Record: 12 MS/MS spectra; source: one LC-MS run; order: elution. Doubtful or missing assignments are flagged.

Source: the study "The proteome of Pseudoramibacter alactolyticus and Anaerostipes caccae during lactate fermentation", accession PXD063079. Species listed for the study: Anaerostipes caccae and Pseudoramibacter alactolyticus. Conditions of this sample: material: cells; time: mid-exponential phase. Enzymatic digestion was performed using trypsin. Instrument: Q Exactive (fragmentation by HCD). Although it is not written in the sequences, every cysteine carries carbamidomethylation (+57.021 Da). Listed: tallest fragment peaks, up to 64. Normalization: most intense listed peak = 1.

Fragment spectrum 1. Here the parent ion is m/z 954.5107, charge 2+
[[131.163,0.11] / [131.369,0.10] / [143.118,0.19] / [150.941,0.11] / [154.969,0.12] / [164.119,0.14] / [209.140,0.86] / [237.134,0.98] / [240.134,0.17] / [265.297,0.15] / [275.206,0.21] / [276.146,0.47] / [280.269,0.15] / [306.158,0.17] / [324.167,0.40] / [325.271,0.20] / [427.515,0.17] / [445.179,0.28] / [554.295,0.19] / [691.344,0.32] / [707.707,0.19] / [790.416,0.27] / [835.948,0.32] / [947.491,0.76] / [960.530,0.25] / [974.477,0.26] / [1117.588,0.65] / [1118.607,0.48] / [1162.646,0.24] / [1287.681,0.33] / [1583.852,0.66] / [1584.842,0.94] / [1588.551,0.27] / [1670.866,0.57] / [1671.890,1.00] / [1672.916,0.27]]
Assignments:
- 275.206: y2
- 947.491: y8
- 1117.588: y10
- 1287.681: y12
- 1583.852: y16
- 1670.866: y17
- 835.948: y17^2
- 237.134: b2
- 324.167: b3
- 691.344: b8
- 790.416: b9
- 960.530: b11
- 306.158: b3-H2O
- 209.140: a2
- 1584.842: y16 M+1
Plausible peptides: {"HVSPAGAAVGLPMTDVEKK selected as M+1": "good, 90%"}
Elemental formula: C83H139N23O26S
Theoretical neutral mass: 1905.9982 Da
Share of listed intensity explained: 59%
Backbone bonds with an ion: 7 of 18
Taxon: Anaerostipes caccae

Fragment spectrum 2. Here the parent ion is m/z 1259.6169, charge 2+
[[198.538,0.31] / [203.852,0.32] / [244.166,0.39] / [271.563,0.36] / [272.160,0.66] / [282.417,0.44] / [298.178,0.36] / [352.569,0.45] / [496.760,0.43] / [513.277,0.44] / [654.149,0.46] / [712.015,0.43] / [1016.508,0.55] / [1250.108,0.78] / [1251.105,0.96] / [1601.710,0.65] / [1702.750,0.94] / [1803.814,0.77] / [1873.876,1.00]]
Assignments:
- 244.166: y2
- 1016.508: y8
- 1873.876: y15
- 272.160: b3
- 1250.108: prec-H2O^2
Plausible peptides: {"GITITSAATTCHWTLQENCKPK selected as M+1": "speculative, 25%", "GITITSAATTCHWTLQEN[Deamidated]CKPK": "speculative, 20%", "GITITSAATTCHWTLQ[Deamidated]ENCKPK": "speculative, 15%"}
Either deamidation, or the instrument picked a heavier isotope.

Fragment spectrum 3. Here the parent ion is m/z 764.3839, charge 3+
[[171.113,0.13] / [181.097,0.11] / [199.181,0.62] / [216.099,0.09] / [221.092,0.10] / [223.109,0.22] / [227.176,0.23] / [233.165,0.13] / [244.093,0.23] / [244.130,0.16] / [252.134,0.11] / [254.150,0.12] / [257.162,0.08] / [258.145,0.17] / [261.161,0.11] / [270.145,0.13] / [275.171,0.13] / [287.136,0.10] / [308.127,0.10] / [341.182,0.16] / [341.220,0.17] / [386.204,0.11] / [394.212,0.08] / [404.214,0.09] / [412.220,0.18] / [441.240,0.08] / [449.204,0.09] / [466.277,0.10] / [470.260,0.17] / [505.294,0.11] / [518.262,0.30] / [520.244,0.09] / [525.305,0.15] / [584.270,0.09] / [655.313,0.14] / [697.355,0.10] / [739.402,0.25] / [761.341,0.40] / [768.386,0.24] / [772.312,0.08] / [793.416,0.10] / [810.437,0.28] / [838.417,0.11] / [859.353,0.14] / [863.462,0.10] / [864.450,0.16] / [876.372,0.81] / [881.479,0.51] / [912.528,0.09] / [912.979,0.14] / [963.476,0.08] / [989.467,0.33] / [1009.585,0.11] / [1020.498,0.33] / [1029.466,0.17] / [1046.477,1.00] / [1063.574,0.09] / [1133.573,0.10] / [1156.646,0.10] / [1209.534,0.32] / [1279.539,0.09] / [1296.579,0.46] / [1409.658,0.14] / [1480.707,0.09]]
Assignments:
- 275.171: y2
- 404.214: y3
- 518.262: y4
- 761.341: y6
- 876.372: y7
- 989.467: y8
- 1046.477: y9
- 1209.534: y10
- 1296.579: y11
- 1409.658: y12
- 1480.707: y13
- 227.176: b2
- 341.220: b3
- 470.260: b4
- 739.402: b7
- 810.437: b8
- 881.479: b9
- 257.162: y2-H2O
- 258.145: y2-NH3
- 386.204: y3-H2O
- 859.353: y7-NH3
- 1029.466: y9-NH3
- 1279.539: y11-NH3
- 793.416: b8-NH3
- 863.462: b9-H2O
- 864.450: b9-NH3
- 1063.574: b11-H2O
- 199.181: a2
- 171.113: int(GL)
- 216.099: int(NE-CO)
- 221.092: int(YG)
- 244.093: int(NE)
- 244.130: int(TAA)
- 252.134: int(PTA-H2O)
- 270.145: int(PTA)
- 308.127: int(SYG)
- 341.182: int(PTAA)
- 412.220: int(PTAAA)
- 449.204: int(YGLD)
- 525.305: int(PTAAAL)
Plausible peptides: {"IINEPTAAALSYGLDNENEQK selected as M+1": "firm, 99%"}
Elemental formula: C98H156N26O37
Theoretical neutral mass: 2289.1125 Da
Share of listed intensity explained: 76%
Backbone bonds with an ion: 15 of 20
Taxon: Anaerostipes caccae

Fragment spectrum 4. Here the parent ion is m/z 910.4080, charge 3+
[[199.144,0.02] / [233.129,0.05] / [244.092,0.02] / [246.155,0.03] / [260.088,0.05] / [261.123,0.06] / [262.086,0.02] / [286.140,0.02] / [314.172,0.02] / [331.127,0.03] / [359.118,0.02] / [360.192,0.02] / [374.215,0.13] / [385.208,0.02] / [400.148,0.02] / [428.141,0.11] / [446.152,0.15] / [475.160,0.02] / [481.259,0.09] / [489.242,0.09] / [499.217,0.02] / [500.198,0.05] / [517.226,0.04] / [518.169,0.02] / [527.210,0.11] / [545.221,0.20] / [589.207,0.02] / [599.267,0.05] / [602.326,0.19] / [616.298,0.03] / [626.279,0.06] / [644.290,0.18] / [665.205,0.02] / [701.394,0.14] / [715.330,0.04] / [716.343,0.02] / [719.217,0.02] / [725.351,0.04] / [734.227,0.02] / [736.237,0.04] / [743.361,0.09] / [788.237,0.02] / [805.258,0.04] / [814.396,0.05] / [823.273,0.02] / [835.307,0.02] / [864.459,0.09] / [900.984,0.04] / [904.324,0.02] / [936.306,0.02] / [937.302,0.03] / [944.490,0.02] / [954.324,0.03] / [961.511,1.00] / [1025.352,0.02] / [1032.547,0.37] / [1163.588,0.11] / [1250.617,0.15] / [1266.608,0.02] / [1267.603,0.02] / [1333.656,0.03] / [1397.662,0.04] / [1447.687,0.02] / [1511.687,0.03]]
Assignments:
- 246.155: y2
- 374.215: y3
- 489.242: y4
- 602.326: y5
- 701.394: y6
- 864.459: y7
- 961.511: y8
- 481.259: y8^2
- 1032.547: y9
- 1163.588: y10
- 1250.617: y11
- 1397.662: y12
- 1511.687: y13
- 260.088: b3
- 331.127: b4
- 446.152: b5
- 545.221: b6
- 644.290: b7
- 743.361: b8
- 814.396: b9
- 944.490: y8-NH3
- 1333.656: y12-CH4SO
- 428.141: b5-H2O
- 527.210: b6-H2O
- 626.279: b7-H2O
- 725.351: b8-H2O
- 517.226: a6
- 616.298: a7
- 199.144: int(VV)
- 233.129: int(PY-CO)
- 244.092: int(EN)
- 261.123: int(PY)
- 262.086: int(NM[Oxidation])
- 286.140: int(ADV)
- 314.172: int(DVV)
- 359.118: int(GDAD)
- 360.192: int(PYV)
- 385.208: int(ADVV)
Plausible peptides: {"SGDADVVVAGGCENM[Oxidation]SMAPYVLDQAR selected as M+1": "firm, 98%"}
Elemental formula: C111H178N32O42S3
Theoretical neutral mass: 2727.1939 Da
Share of listed intensity explained: 85%
Backbone bonds with an ion: 19 of 25
Taxon: Anaerostipes caccae

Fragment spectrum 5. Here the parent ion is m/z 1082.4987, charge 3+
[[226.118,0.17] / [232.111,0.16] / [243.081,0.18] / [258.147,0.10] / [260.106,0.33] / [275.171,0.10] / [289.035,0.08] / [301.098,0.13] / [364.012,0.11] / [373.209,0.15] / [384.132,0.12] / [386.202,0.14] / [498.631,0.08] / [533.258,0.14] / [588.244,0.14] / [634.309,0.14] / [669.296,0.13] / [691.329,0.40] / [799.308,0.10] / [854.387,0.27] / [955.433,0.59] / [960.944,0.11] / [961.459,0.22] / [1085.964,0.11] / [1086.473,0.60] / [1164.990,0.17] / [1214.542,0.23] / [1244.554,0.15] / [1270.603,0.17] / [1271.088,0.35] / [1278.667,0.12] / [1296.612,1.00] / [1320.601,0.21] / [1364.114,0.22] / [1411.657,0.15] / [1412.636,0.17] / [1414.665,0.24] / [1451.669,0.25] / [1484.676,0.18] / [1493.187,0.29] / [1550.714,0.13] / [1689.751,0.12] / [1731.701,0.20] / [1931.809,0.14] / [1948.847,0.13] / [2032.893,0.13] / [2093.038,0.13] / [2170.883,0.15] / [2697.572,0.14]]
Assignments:
- 275.171: y2
- 533.258: y4
- 634.309: y5
- 691.329: y6
- 854.387: y7
- 955.433: y8
- 1086.473: y9
- 1296.612: y11
- 1411.657: y12
- 1731.701: y14
- 1931.809: y16
- 2032.893: y17
- 1493.187: y27^2
- 260.106: b2
- 1948.847: b18
- 258.147: y2-NH3
- 386.202: y3-H2O
- 1484.676: y27-NH3^2
- 588.244: b6-H2O
- 232.111: a2
Plausible peptides: {"VCGTTSVIVSAHTSLCCDPIMTYGTEEQK selected as M+1": "good, 90%"}
Elemental formula: C134H218N36O49S4
Theoretical neutral mass: 3243.4556 Da
Share of listed intensity explained: 54%
Backbone bonds with an ion: 13 of 28
Taxon: Anaerostipes caccae

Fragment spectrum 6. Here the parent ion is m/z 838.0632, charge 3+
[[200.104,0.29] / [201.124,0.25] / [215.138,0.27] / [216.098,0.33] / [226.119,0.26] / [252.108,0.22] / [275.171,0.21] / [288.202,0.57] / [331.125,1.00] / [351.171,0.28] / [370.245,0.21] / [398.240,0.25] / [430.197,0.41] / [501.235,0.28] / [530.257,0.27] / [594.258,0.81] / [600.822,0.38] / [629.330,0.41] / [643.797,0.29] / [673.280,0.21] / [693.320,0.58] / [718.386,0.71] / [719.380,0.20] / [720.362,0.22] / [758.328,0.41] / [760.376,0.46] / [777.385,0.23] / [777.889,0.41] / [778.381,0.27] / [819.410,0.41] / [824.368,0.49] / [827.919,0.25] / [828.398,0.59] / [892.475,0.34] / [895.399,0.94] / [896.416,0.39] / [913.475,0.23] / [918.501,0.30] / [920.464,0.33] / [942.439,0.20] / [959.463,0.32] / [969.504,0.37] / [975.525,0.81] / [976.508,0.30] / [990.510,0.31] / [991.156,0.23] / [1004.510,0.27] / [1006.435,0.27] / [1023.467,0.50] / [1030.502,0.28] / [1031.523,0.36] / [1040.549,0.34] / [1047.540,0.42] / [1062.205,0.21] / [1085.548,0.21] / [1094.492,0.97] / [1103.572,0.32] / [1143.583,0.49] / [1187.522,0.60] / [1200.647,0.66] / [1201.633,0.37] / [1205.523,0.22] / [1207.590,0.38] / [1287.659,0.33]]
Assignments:
- 351.171: y3
- 594.258: y5
- 693.320: y6
- 824.368: y7
- 895.399: y8
- 1023.467: y9
- 1094.492: y10
- 1207.590: y11
- 216.098: b2
- 331.125: b3
- 430.197: b4
- 501.235: b5
- 673.280: b7
- 1205.523: b13
- 530.257: y5-CH4SO
- 629.330: y6-CH4SO
- 959.463: y9-CH4SO
- 1006.435: y9-NH3
- 1030.502: y10-CH4SO
- 1143.583: y11-CH4SO
- 1187.522: b13-H2O
Plausible peptides: {"TNDVAGDGTTTATVLAQAMVNEGM[Oxidation]K selected as M+1": "firm, 99%"}
Elemental formula: C101H171N29O41S2
Theoretical neutral mass: 2510.1629 Da
Share of listed intensity explained: 41%
Backbone bonds with an ion: 14 of 24
Taxon: Anaerostipes caccae

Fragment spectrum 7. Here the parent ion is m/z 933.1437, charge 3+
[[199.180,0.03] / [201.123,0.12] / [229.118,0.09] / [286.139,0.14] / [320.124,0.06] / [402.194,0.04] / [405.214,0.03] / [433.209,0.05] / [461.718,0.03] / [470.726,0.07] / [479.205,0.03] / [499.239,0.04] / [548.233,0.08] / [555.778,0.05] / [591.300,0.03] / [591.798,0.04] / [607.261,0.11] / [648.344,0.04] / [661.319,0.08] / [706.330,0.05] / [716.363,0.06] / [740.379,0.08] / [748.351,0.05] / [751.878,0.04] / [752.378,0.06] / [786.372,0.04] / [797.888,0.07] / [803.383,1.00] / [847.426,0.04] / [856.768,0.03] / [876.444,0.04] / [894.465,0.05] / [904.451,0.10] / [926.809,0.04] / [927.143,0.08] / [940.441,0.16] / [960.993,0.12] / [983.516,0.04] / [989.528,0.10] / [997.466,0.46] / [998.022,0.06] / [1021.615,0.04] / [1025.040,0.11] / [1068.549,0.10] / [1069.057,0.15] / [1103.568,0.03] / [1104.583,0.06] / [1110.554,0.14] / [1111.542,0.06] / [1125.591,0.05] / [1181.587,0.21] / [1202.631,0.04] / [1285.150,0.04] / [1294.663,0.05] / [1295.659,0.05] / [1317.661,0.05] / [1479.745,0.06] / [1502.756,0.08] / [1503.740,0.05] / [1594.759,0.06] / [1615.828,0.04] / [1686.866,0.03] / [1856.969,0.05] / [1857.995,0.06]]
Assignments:
- 479.205: y4
- 607.261: y6
- 706.330: y7
- 803.383: y8
- 402.194: y8^2
- 940.441: y9
- 470.726: y9^2
- 997.466: y10
- 499.239: y10^2
- 1110.554: y11
- 555.778: y11^2
- 1181.587: y12
- 591.300: y12^2
- 1294.663: y13
- 1479.745: y16
- 740.379: y16^2
- 1594.759: y17
- 797.888: y17^2
- 847.426: y18^2
- 904.451: y19^2
- 960.993: y20^2
- 1025.040: y21^2
- 1068.549: y22^2
- 856.768: y26^3
- 894.465: y27^3
- 229.118: b2
- 286.139: b3
- 433.209: b4
- 548.233: b5
- 661.319: b6
- 748.351: b7
- 876.444: b8
- 989.528: b9
- 1103.568: b10
- 1202.631: b11
- 1317.661: b12
- 716.363: b14^2
- 1502.756: b15
- 751.878: b15^2
- 1615.828: b16
- 1686.866: b17
- 1856.969: b19
- 461.718: y9-H2O^2
- 201.123: a2
- 405.214: a4
- 926.809: prec-H2O^3
- 927.143: prec-NH3^3
- 320.124: int(GFD)
- 591.798: y12^2 M+1
- 752.378: b15^2 M+1
- 1069.057: y22^2 M+1
- 1295.659: y13 M+1
Plausible peptides: {"DLGFDLSKLNVN[Deamidated]GGAIAIGHPVGASGCR selected as M+1": "good, 90%"}
Elemental formula: C120H194N36O39S
Theoretical neutral mass: 2795.4025 Da
Share of listed intensity explained: 90%
Backbone bonds with an ion: 22 of 27
Taxon: Anaerostipes caccae

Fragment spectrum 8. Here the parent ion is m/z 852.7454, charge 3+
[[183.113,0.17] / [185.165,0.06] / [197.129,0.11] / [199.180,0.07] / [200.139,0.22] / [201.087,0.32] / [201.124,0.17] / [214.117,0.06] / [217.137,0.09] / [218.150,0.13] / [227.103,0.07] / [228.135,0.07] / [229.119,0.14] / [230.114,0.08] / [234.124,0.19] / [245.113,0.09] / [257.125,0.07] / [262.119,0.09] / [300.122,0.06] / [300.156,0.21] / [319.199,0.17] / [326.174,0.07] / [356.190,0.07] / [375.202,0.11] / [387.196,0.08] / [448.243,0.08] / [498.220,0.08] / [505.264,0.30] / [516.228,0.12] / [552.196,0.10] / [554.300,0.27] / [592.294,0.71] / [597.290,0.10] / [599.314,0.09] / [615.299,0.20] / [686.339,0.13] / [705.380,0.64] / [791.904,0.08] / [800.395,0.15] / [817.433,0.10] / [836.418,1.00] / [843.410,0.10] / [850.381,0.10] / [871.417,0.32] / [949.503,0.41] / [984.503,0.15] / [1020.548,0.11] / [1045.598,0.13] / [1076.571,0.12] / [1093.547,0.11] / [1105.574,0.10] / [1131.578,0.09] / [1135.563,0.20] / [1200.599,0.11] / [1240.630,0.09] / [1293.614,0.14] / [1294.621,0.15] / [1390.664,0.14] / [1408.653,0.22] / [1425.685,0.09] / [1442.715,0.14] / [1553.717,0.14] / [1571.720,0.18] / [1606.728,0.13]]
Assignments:
- 218.150: y2
- 319.199: y3
- 448.243: y4
- 505.264: y5
- 592.294: y6
- 705.380: y7
- 836.418: y8
- 949.503: y9
- 1020.548: y10
- 1135.563: y11
- 1408.653: y14
- 1571.720: y15
- 201.087: b2
- 300.156: b3
- 516.228: b5
- 615.299: b6
- 686.339: b7
- 871.417: b9
- 984.503: b10
- 1606.728: b16
- 200.139: y2-H2O
- 201.124: y2-NH3
- 1390.664: y14-H2O
- 1553.717: y15-H2O
- 498.220: b5-H2O
- 597.290: b6-H2O
- 229.119: int(EV)
- 257.125: int(ANA)
Plausible peptides: {"AEVTDVANAIYDGTDAIMLSGETAK selected as M+1": "firm, 99%"}
Elemental formula: C108H175N27O42S
Theoretical neutral mass: 2554.2109 Da
Share of listed intensity explained: 64%
Backbone bonds with an ion: 18 of 24
Taxon: Anaerostipes caccae

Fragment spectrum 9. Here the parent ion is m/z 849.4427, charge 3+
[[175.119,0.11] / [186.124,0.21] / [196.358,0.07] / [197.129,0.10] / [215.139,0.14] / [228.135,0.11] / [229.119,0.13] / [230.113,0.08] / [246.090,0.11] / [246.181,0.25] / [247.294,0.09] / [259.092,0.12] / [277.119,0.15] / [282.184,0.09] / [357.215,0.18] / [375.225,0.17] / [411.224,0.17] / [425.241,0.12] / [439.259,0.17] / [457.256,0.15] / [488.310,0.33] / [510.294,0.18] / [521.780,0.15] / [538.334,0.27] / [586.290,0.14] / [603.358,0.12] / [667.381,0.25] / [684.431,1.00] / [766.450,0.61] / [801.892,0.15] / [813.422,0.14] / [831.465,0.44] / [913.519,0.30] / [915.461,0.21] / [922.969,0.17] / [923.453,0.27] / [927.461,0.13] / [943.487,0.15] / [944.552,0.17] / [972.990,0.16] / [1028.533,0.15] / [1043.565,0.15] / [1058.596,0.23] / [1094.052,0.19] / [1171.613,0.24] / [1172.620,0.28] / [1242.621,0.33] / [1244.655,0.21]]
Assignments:
- 246.181: y2
- 375.225: y3
- 488.310: y4
- 684.431: y6
- 831.465: y7
- 944.552: y8
- 1058.596: y9
- 1172.620: y10
- 538.334: b6
- 667.381: b7
- 766.450: b8
- 913.519: b9
- 457.256: b9^2
- 521.780: b10^2
- 1171.613: b11
- 1242.621: b12
- 357.215: y3-H2O
- 186.124: int(GK)
- 197.129: int(PV)
- 228.135: int(NI)
- 229.119: int(EV)
- 246.090: int(MN)
- 259.092: int(EE)
- 277.119: int(FE)
- 282.184: int(PAL)
- 411.224: int(PALE)
- 439.259: int(PVLE)
- 510.294: int(PALEV)
Plausible peptides: {"AGKPALEVFEEAMNNIM[Oxidation]PVLEVK selected as M+1": "firm, 99%"}
Elemental formula: C113H185N27O35S2
Theoretical neutral mass: 2544.2968 Da
Share of listed intensity explained: 70%
Backbone bonds with an ion: 15 of 22
Taxon: Anaerostipes caccae

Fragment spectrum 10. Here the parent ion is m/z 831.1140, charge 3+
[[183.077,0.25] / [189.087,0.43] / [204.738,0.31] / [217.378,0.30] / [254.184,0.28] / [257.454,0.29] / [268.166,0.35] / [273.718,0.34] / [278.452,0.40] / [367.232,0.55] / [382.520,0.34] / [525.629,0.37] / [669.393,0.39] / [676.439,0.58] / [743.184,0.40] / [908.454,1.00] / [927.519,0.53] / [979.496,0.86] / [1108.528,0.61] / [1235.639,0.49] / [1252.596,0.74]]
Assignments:
- 908.454: y8
- 979.496: y9
- 1108.528: y10
- 1252.596: y12
- 189.087: b2
- 268.166: int(PLG)
Plausible peptides: {"STPLGVILTIAATGSEASNSCVITK selected as M+1": "tentative, 60%"}

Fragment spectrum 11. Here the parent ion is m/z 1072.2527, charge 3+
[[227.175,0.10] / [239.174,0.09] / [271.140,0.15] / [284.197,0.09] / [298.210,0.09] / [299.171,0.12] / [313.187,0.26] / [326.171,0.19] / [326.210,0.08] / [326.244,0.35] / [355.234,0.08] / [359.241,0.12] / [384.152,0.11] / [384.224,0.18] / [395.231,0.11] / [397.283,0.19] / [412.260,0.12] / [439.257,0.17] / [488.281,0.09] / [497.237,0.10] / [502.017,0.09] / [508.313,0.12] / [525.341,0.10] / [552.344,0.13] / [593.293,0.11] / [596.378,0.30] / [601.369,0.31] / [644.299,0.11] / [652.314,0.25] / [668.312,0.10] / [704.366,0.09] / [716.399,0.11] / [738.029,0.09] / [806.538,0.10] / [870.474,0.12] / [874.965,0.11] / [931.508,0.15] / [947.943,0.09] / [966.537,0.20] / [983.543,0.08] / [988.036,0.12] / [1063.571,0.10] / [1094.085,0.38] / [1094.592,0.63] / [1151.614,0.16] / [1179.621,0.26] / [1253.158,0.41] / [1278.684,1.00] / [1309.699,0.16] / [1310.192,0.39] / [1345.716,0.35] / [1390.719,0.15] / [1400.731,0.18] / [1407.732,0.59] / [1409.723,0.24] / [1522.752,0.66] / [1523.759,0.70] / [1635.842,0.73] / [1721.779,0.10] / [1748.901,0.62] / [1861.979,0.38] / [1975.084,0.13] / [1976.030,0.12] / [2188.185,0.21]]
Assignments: none made
Plausible peptides: not identified

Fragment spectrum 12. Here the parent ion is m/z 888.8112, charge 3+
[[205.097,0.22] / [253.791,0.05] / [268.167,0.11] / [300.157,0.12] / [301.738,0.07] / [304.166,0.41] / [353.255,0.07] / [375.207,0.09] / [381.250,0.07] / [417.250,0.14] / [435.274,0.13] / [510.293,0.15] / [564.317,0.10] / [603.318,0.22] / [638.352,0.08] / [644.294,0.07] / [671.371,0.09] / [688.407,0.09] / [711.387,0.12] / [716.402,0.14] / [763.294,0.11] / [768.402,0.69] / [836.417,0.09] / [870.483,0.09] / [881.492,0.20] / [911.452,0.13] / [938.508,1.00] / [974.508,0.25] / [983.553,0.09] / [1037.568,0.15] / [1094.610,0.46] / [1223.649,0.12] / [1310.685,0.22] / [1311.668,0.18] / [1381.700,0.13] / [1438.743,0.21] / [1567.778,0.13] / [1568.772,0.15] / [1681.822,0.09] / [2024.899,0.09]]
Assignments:
- 435.274: y3
- 564.317: y4
- 711.387: y5
- 768.402: y6
- 881.492: y7
- 938.508: y8
- 1037.568: y9
- 1094.610: y10
- 1223.649: y11
- 1310.685: y12
- 1381.700: y13
- 1438.743: y14
- 1567.778: y15
- 974.508: y19^2
- 205.097: b2
- 304.166: b3
- 417.250: b4
- 603.318: b6
- 716.402: b7
- 870.483: b9
- 983.553: b10
- 510.293: y9-H2O^2
- 688.407: a7
- 268.167: int(IPG)
- 300.157: int(IAD)
- 375.207: int(GLGF)
- 381.250: int(IPGI)
- 1568.772: y15 M+1
Plausible peptides: {"GFVIADIPGIIEGASEGVGLGFEFLR selected as M+1": "firm, 99%"}
Elemental formula: C124H191N29O36
Theoretical neutral mass: 2662.4007 Da
Share of listed intensity explained: 84%
Backbone bonds with an ion: 20 of 25
Taxon: Anaerostipes caccae